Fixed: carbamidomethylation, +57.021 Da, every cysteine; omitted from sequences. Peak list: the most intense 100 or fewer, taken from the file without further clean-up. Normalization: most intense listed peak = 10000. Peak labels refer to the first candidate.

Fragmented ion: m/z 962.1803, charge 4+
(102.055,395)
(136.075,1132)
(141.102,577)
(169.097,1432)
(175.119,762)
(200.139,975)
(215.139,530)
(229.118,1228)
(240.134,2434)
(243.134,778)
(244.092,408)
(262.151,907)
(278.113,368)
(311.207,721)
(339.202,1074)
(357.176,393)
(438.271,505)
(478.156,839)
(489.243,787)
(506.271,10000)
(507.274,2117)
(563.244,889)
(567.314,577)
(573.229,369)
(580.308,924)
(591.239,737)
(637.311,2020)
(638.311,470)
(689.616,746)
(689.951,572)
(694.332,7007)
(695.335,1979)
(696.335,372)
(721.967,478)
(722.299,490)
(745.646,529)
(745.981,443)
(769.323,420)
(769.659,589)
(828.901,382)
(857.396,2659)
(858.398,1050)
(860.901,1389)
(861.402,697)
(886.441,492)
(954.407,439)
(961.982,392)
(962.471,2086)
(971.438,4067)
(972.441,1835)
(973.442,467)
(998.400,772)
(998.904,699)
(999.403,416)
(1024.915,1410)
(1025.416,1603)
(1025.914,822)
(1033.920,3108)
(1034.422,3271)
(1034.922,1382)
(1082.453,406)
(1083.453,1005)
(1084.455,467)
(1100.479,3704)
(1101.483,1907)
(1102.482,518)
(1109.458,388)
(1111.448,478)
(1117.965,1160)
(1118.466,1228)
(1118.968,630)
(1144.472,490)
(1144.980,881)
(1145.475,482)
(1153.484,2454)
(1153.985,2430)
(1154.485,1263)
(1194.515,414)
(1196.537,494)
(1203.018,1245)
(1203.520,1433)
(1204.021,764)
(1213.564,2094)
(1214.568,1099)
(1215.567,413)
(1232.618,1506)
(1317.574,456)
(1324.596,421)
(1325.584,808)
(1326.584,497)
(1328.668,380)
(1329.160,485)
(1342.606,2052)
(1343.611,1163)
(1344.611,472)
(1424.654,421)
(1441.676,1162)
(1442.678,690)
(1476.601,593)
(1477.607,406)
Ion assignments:
175.119: y1 +R
262.151: y2 +S
506.271: y4 +PF
637.311: y5 +M
694.332: y6 +G
857.396: y7 +Y
971.438: y8 +N
1100.479: y9 +E
1213.564: y10 +L
1342.606: y11 +E
1441.676: y12 +V
478.156: b4
591.239: b5 +L
998.400: b17 2+
1033.920: b18 2+ +A
1082.453: b19 2+ +P
1117.965: b20 2+ +A
1153.484: b21 2+ +A
1203.018: b22 2+ +V
489.243: y4-NH3
954.407: y8-NH3
1083.453: y9-NH3
1196.537: y10-NH3
1324.596: y11-H2O
1325.584: y11-NH3
1424.654: y12-NH3
573.229: b5-H2O
1024.915: b18-H2O 2+
1109.458: b20-NH3 2+
1144.472: b21-H2O 2+
1144.980: b21-NH3 2+
563.244: a5
141.102: int. AP-CO
169.097: int. AP
215.139: int. EL-CO
229.118: int. VE
240.134: int. APA
243.134: int. EL
244.092: int. DQ
278.113: int. NY
339.202: int. PAAV
357.176: int. LEN
438.271: int. PAAVV
567.314: int. PAAVVE
102.055: E immonium
136.075: Y immonium
507.274: y4 isotope
638.311: y5 isotope
695.335: y6 isotope
696.335: y6 2nd isotope
858.398: y7 isotope
972.441: y8 isotope
973.442: y8 2nd isotope
998.904: b17 2+ isotope
999.403: b17 2+ 2nd isotope
1025.416: b18-H2O 2+ isotope
1025.914: b18-H2O 2+ 2nd isotope
1034.422: b18 2+ isotope
1034.922: b18 2+ 2nd isotope
1084.455: y9-NH3 isotope
1101.483: y9 isotope
1102.482: y9 2nd isotope
1118.466: b20 2+ isotope
1118.968: b20 2+ 2nd isotope
1145.475: b21-NH3 2+ isotope
1153.985: b21 2+ isotope
1154.485: b21 2+ 2nd isotope
1203.520: b22 2+ isotope
1204.021: b22 2+ 2nd isotope
1214.568: y10 isotope
1215.567: y10 2nd isotope
1326.584: y11-NH3 isotope
1343.611: y11 isotope
1344.611: y11 2nd isotope
1442.678: y12 isotope
Suggested sequence: GSDW[+31.9898]LGDQDAIHYM[+15.9949]TEQAPAAVVELENYGMPFSR [probable]
Mods: dioxidation on W4 and oxidation on M14
Elemental formula: C167H245N43O58S2
Precursor error: -1.7 ppm
Share of listed intensity explained: 85%
Bonds covered: 18 of 33
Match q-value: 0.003
Source protein: Succinate dehydrogenase [ubiquinone] flavoprotein subunit, mitochondrial (SDHA, P31040)
Protein positions: 129-162
Organism: Homo sapiens
Residues whose order the peaks leave open: G1-W4, G6-Q17, P31-F32

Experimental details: Species sampled: Homo sapiens. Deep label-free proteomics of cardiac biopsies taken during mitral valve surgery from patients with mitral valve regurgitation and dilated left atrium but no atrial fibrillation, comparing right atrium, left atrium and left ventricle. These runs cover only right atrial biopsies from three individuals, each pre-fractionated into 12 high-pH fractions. Sample details: material: right atrium biopsy; clinical group: mitral valve regurgitation; fraction: 2. The sample was digested using trypsin. The measurements used Q Exactive as the mass spectrometer and HCD for fragmentation.